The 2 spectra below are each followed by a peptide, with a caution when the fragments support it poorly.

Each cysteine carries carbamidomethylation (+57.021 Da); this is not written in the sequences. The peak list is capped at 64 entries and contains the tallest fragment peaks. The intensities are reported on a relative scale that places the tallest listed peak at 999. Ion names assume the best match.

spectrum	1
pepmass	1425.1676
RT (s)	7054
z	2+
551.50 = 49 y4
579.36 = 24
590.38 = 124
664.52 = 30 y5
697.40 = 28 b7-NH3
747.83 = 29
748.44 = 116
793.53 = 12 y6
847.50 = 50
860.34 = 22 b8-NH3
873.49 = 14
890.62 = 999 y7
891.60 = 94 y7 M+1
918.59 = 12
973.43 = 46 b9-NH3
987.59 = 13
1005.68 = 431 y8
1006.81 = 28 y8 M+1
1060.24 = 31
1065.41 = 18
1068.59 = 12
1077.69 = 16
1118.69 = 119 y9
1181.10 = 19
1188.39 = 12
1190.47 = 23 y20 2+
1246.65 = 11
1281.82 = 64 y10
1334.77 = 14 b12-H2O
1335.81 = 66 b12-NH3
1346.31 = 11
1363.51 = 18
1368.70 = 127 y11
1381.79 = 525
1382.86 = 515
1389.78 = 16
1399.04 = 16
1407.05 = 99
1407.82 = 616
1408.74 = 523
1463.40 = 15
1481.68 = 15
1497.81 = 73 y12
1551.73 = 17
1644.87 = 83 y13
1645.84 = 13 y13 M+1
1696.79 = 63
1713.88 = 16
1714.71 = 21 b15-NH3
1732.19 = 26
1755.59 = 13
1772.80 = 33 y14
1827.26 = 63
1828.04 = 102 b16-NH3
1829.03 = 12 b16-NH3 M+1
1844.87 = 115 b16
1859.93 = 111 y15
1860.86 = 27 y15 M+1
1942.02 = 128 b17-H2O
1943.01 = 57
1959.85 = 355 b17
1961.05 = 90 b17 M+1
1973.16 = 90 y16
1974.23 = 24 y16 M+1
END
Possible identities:
#1 QENVSGVYLSQFESYIDPEINDFR (very high)
Molecular formula: C127H185N31O44
Precursor error: +0.5 ppm
Organism: Saccharomyces cerevisiae
Order taken from the database: Q1-V4, S5-Y8, N21-R24

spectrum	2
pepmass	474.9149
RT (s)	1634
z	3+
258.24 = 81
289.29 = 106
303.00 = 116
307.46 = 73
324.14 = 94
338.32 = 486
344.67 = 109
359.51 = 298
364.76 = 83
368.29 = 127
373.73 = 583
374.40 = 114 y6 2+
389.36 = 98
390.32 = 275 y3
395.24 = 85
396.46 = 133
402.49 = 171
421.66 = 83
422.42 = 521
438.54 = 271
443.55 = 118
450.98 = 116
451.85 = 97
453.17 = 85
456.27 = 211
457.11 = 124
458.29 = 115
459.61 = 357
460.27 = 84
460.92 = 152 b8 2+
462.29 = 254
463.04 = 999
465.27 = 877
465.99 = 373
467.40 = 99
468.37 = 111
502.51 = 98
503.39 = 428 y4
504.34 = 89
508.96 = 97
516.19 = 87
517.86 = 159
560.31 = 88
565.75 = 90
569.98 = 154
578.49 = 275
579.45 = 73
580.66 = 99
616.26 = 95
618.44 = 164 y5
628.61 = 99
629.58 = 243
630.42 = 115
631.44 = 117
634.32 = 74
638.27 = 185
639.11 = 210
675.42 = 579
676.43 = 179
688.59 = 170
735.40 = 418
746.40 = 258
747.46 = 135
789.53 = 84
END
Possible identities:
#1 SKLSMEEDLKSR (very low)

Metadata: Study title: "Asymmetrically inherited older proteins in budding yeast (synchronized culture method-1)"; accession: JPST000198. The biological source of the sample is Saccharomyces cerevisiae. Protease for the digest: trypsin. The peptides were measured on LTQ Orbitrap. The fragment scans are low resolution (about ±0.5 m/z).